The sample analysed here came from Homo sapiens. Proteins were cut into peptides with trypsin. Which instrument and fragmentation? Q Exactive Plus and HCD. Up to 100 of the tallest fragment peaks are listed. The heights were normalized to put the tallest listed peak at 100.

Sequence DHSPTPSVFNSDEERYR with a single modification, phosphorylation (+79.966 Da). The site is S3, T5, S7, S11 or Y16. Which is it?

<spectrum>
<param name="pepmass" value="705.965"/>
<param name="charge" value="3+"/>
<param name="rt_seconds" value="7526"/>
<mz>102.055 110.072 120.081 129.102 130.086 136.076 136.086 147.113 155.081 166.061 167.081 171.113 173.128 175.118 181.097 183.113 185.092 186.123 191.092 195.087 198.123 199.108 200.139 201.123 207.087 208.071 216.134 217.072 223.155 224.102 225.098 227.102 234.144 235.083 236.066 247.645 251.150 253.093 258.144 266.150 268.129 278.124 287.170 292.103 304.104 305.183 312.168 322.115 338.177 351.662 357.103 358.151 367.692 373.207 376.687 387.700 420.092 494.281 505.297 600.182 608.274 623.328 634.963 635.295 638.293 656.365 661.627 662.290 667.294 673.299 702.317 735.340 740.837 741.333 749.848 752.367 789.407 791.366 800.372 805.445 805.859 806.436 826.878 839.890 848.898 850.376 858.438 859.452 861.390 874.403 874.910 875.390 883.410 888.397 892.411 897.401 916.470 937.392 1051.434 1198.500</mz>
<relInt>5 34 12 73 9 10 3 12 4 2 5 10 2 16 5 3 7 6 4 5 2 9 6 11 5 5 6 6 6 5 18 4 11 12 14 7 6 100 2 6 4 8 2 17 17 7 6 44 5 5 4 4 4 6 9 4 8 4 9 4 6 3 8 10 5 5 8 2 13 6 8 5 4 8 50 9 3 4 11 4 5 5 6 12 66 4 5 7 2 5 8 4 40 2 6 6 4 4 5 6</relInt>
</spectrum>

Compatible with b3 at 420.092, y13++ at 800.372 and y14++ at 848.898: S3. Not compatible: T5. The evidence from y12++ at 749.848, y13++ at 800.372 and y14++ at 848.898 fits S3 and not S7. The signal assigned to y12++ at 749.848, y13++ at 800.372 and y14++ at 848.898 is compatible with S3 and not with S11. Modified at S3: DHS[Phospho]PTPSVFNSDEERYR.

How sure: very high
Explained peaks:
* 102.055 = immonium E
* 110.072 = immonium H
* 120.081 = immonium F
* 136.076 = immonium Y
* 167.081 = int PS-H2O
* 171.113 = int PT-CO
* 175.118 = y1
* 181.097 = int PT-H2O
* 185.092 = int PS
* 199.108 = int PT
* 225.098 = a2
* 235.083 = b2-H2O
* 247.645 = y3++
* 253.093 = b2
* 312.168 = y4++
* 322.115 = b3-H3PO4
* 338.177 = y2
* 376.687 = y5++
* 420.092 = b3
* 494.281 = y3
* 600.182 = b5-H2O
* 608.274 = y9++
* 623.328 = y4
* 673.299 = parent-H3PO4+++
* 735.340 = y5-NH3
* 740.837 = y12-H2O++
* 741.333 = y12-NH3++
* 749.848 = y12++
* 752.367 = y5
* 791.366 = y13-H2O++
* 800.372 = y13++
* 839.890 = y14-H2O++
* 848.898 = y14++
* 850.376 = y6-NH3
* 883.410 = y15-H3PO4++
* 937.392 = y7-NH3
* 1051.434 = y8-NH3
* 1198.500 = y9-NH3